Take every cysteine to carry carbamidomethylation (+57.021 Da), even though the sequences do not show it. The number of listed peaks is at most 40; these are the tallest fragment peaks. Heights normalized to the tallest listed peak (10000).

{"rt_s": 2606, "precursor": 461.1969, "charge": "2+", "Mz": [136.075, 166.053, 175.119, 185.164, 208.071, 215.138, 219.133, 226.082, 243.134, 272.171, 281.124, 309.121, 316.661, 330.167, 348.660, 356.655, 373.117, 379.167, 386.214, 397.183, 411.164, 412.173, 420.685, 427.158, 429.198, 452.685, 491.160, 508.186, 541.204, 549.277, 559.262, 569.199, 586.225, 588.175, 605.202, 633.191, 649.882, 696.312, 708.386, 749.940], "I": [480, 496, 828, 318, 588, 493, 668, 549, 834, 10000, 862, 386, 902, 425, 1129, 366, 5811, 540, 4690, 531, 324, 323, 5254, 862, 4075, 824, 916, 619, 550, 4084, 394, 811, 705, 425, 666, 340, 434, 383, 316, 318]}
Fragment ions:
136.075,imm. Y
175.119,y1
208.071,b2-H2O
226.082,b2
272.171,y2
309.121,b3-CH4SO
316.661,y5-CH4SO(2+)
348.660,y5(2+)
373.117,b3
386.214,y3
429.198,parent-CH4SO(2+)
452.685,parent-NH3(2+)
549.277,y4
586.225,b5-CH4SO
633.191,b5-NH3
696.312,y5
Assignment: [Gln->pyro-Glu]-QNM[Oxidation]YNPR
Chance of being right: 0.99
Lower-ranked matches: nothing close
Modified residues: cyclisation to pyroglutamate on the N-terminus and oxidation on M3 | Molecular formula: C38H56N12O13S | Mass error: -2.0 ppm | Matched intensity: 67% | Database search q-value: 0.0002 | Protein match: Pre-mRNA-splicing factor ATP-dependent RNA helicase-like protein cdc28 (cdc28, Q10752) | Position in protein: 716-722 | Organism: Schizosaccharomyces pombe | Neutral mass: 920.379 Da | Order not shown by the fragments: Q1-N2

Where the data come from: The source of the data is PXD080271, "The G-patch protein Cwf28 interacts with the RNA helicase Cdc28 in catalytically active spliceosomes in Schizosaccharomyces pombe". Origin (species): Schizosaccharomyces pombe. Sample conditions: strain: h- cwf28-TAP::KanMX4; genotype: Cwf28 C-terminally TAP-tagged; material: tandem affinity purification eluate from cells; treatment: bait: Cwf28-TAP; medium: YE + 5S, 32 °C; extract: tandem affinity purification, tryptic digest. Digestion: trypsin. Run on LTQ Orbitrap Elite, fragmented with HCD.